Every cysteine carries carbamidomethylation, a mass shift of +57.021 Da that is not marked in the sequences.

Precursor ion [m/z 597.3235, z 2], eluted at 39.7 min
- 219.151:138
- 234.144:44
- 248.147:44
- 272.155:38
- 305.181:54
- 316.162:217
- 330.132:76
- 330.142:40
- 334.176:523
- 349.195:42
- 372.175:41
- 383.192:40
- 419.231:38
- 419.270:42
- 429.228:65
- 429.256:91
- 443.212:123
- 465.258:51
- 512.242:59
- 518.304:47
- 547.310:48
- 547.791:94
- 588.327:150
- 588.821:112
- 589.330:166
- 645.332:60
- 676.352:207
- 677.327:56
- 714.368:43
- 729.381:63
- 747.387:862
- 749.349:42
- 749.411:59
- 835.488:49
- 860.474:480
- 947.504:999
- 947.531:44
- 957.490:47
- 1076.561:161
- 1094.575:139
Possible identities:
1. VFSLAEELASK - 0.99
Mods: none
Monoisotopic mass: 1192.6340 Da
Intensity explained: 81%
Bond coverage: 8 of 10
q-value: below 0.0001
Protein: Chaperone protein ClpB (clpB, Q57B27)
Location: 90-100
Species: Brucella abortus
Precursor neutral mass: 1192.632 Da
Order not shown by the fragments: E7-L8, S10-K11
Marked peaks:
- y9, 947.50
- y7, 747.39
- b3, 334.18
- y8, 860.47
- b3-H2O, 316.16
- y6, 676.35
- y10-H2O, 1076.56
- precursor-H2O++, 588.33
- y10, 1094.58
- a2, 219.15
- internal-LAEE, 443.21
- y10++, 547.79
- b4-H2O, 429.26
- internal-AEE, 330.13
- y7-H2O, 729.38
- y3, 305.18
- y5, 547.31
- b5, 518.30
- y2, 234.14
- internal-EEL, 372.18
- internal-FSLA, 419.23

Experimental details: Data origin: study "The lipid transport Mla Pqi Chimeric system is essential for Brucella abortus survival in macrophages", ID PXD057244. This sample is of Brucella abortus origin. Experimental condition: material: cell lysate; extract: Strep-tag affinity pull-down of MpcA (MagStrep XT beads). The protein sample was treated with trypsin for digestion. Which instrument? timsTOF Pro.